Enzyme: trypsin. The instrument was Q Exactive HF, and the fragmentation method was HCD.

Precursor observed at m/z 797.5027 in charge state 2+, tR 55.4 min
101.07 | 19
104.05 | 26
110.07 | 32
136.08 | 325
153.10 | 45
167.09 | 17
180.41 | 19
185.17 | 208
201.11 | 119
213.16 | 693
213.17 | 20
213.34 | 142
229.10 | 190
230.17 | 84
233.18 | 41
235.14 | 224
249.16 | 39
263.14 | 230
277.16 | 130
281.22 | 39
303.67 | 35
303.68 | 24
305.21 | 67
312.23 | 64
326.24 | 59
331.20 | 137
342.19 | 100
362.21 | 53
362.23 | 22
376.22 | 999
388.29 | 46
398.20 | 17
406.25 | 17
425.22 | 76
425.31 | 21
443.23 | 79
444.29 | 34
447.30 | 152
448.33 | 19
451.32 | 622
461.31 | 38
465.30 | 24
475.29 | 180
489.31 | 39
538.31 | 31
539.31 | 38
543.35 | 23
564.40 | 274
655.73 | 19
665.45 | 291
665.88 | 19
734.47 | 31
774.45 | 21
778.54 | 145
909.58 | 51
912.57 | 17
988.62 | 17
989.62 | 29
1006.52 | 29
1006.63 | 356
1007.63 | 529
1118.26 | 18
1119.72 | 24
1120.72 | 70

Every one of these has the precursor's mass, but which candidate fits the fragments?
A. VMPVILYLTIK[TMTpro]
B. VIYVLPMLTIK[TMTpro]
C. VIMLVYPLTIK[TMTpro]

Choice B (VIYVLPMLTIK[TMTpro]).

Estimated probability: 99%
Labelled peaks: 104.05 [imm. M]; 136.08 [imm. Y]; 185.17 [a2]; 201.11 [internal PM-28]; 213.16 [b2]; 229.10 [internal PM]; 235.14 [internal YV-28]; 249.16 [internal IY-28]; 263.14 [internal YV]; 277.16 [internal IY]; 305.21 [cleaved tag]; 342.19 [internal LPM]; 376.22 [b3]; 443.23 [internal PMLT]; 447.30 [a4]; 451.32 [y1]; 475.29 [b4]; 489.31 [internal IYVL]; 564.40 [y2]; 665.45 [y3]; 778.54 [y4]; 909.58 [y5]; 988.62 [y6-18]; 1006.63 [y6]; 1119.72 [y7]